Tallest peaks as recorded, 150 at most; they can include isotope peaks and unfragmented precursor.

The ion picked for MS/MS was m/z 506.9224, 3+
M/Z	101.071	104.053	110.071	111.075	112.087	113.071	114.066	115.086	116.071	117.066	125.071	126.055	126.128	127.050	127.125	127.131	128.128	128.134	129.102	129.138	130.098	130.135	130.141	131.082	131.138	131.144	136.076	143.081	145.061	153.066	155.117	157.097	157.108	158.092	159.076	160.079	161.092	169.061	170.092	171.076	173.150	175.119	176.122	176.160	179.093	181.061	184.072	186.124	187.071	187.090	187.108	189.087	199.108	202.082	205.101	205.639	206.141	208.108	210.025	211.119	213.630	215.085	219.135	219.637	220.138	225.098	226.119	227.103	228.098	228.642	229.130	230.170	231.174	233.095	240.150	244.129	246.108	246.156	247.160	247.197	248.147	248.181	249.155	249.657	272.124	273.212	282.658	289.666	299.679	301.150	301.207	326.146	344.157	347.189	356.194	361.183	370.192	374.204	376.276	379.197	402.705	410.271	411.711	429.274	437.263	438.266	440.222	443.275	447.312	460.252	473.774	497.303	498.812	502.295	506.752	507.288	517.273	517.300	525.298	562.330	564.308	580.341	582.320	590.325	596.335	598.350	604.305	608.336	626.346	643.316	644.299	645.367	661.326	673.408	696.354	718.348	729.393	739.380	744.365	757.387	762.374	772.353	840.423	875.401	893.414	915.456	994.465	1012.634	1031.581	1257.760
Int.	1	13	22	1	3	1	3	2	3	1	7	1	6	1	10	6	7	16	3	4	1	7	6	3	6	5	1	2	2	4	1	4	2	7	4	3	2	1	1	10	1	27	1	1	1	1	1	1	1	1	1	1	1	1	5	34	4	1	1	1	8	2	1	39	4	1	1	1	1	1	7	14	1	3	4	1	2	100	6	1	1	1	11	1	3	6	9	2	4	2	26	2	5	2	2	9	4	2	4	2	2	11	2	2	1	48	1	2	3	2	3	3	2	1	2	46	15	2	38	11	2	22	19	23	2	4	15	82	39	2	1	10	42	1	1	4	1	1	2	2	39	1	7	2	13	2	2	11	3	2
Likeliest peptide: [TMT6plex]-AHSTMTGSGVDAR (99%)
Modified residues: a TMT 6/10/11-plex tag on the N-terminus
Theoretical neutral mass: 1517.7459 Da
Mass error: -0.4 ppm
Explained intensity: 72%
Bond coverage: 12 of 12
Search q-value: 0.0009
From protein: Autophagy-related protein 9A (ATG9A, Q7Z3C6)
Location: 668-680
Species: Homo sapiens
Stretches of unproven order: none
Peak labels: 104.053 (imm. M), 110.071 (imm. H), 111.075 (imm. H iso1), 112.087 (imm. R-NH3), 117.066 (internal-GS-CO), 126.128 (tag reporter), 127.050 (internal-GS-H2O), 127.125 (tag reporter), 127.131 (tag reporter), 128.128 (tag reporter), 128.134 (tag reporter), 129.102 (internal-GV-CO), 129.138 (tag reporter), 130.135 (tag reporter), 130.141 (tag reporter), 131.082 (internal-TG-CO), 131.138 (tag reporter), 131.144 (tag reporter), 145.061 (internal-GS), 157.097 (internal-GV), 157.108 (y1-H2O), 158.092 (y1-NH3), 159.076 (internal-TG), 161.092 (internal-ST-CO), 171.076 (internal-ST-H2O), 175.119 (y1), 176.122 (y1 iso1), 184.072 (internal-GSG-H2O), 187.071 (internal-DA), 189.087 (internal-ST), 202.082 (internal-GSG), 205.101 (internal-TM-CO), 215.085 (internal-TM-H2O), 219.637 (b2²⁺), 220.138 (b2²⁺ iso1), 225.098 (internal-HS), 226.119 (internal-SGV-H2O), 228.098 (internal-TGS-H2O), 229.130 (y2-NH3), 230.170 (whole tag), 231.174 (whole tag iso1), 233.095 (internal-TM), 244.129 (internal-SGV), 246.108 (internal-TGS), 246.156 (y2), 247.160 (y2 iso1), 272.124 (internal-GVD), 273.212 (a1), 301.150 (internal-GSGV), 301.207 (b1), 326.146 (internal-HST), 344.157 (y3-NH3), 361.183 (y3), 370.192 (b5-H2O²⁺), 379.197 (b5²⁺), 410.271 (a2), 438.266 (b2), 460.252 (y4), 497.303 (a3), 517.273 (y5), 525.298 (b3), 598.350 (a4), 604.305 (y6), 608.336 (b4-H2O), 626.346 (b4), 643.316 (y7-H2O), 644.299 (y7-NH3), 661.326 (y7), 729.393 (a5), 739.380 (b5-H2O), 744.365 (y8-H2O), 757.387 (b5), 762.374 (y8), 840.423 (b6-H2O), 875.401 (y9-H2O), 893.414 (y9), 915.456 (b7), 994.465 (y10)

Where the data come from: Sample species: Homo sapiens. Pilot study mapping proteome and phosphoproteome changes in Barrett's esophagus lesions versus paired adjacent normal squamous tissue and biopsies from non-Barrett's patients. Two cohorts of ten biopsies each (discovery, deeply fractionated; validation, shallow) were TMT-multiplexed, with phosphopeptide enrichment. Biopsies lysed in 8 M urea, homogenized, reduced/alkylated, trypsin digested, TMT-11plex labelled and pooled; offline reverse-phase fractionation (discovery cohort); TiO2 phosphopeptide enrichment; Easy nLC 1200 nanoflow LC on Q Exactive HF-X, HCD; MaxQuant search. Sample conditions: material: esophageal biopsy; multiplexed: Barrett's esophagus, paired adjacent normal and non-Barrett's control biopsies. Proteolysis: trypsin. Instrument = Q Exactive HF-X. Charge deconvolution was applied to those fragments whose charge was readable.